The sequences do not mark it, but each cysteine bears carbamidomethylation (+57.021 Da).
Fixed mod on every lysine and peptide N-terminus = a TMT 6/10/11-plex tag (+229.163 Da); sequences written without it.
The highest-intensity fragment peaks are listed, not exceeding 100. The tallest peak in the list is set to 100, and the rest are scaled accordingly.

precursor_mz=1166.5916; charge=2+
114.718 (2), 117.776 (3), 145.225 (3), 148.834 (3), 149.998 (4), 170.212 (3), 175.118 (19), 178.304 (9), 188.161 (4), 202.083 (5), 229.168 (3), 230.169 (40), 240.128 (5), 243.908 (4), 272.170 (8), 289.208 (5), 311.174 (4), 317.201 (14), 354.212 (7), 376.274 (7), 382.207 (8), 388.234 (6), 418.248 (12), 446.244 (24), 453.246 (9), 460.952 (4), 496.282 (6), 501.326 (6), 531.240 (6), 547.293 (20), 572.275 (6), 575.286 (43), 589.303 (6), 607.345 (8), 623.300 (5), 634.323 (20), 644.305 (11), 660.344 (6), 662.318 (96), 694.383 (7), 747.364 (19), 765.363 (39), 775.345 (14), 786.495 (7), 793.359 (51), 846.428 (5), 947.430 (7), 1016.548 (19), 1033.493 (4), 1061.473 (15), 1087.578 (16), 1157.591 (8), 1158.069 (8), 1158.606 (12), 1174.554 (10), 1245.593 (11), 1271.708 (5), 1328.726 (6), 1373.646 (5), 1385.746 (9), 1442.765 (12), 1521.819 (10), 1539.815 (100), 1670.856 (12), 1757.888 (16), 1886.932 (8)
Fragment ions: [(175.12, "y1"), (202.08, "internal NS"), (230.17, "cleaved tag"), (289.21, "a1"), (317.20, "b1"), (382.21, "internal PGGGL"), (388.23, "y3"), (418.25, "a2"), (446.24, "b2"), (453.25, "internal PGGGLA"), (547.29, "a3"), (572.28, "y5-NH3"), (575.29, "b3"), (589.30, "y5"), (634.32, "a4"), (644.31, "b4-H2O"), (660.34, "y6"), (662.32, "b4"), (747.36, "y7"), (765.36, "a5"), (775.35, "b5-H2O"), (793.36, "b5"), (846.43, "y8"), (947.43, "b7"), (1016.55, "y10"), (1061.47, "b9"), (1087.58, "y11"), (1157.59, "precursor-H2O^2"), (1158.07, "precursor-NH3^2"), (1158.61, "y12"), (1174.55, "b10"), (1245.59, "b11"), (1271.71, "y13"), (1328.73, "y14"), (1373.65, "b13"), (1385.75, "y15"), (1442.77, "y16"), (1521.82, "y17-H2O"), (1539.82, "y17"), (1670.86, "y18"), (1757.89, "y19"), (1886.93, "y20")]
Best hit: SEESMPGGGLAAGLVSANSNVR
Posterior probability: 99%
Not ruled out: nothing close
PTMs: only the fixed ones
Calculated monoisotopic mass: 2331.1692 Da
Mass error: -0.2 ppm
Explained intensity: 86%
Bonds covered: 19 of 21
Protein match: Ral GTPase-activating protein subunit alpha-1 (Ralgapa1, Q6GYP7)
Residues: 1574-1595
Residues the ladder does not order: N18-S19, N20-V21

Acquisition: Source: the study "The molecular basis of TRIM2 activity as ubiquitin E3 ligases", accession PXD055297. Species in the dataset: Homo sapiens and Mus musculus. enzyme=trypsin. Ions fragmented via HCD.